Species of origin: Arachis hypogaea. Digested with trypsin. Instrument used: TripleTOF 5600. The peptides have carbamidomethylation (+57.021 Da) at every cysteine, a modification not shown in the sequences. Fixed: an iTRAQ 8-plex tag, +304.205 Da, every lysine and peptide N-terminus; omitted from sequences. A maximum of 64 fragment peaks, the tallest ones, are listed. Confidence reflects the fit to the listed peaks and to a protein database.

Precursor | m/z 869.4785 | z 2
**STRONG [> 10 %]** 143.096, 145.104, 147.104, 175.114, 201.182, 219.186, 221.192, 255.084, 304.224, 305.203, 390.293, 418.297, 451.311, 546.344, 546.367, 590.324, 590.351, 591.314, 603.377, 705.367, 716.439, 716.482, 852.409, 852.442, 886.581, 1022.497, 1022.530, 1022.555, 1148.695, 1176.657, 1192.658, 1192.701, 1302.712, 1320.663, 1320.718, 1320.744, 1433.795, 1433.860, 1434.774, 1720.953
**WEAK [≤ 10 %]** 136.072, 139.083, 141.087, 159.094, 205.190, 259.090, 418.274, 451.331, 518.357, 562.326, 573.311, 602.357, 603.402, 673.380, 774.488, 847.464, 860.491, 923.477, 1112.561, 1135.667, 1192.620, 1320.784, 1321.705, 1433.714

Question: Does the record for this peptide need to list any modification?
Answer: No, none to report.

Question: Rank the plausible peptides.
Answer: LQGLGIFDSTNLR
P(correct): 99%
Next best: none in contention

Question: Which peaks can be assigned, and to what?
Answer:
* 418.30 = b1
* 518.36 = a2
* 590.32 = y5
* 603.38 = b3
* 705.37 = y6
* 852.41 = y7
* 860.49 = p-H2O²⁺
* 886.58 = b6
* 1022.53 = y9
* 1192.62 = y11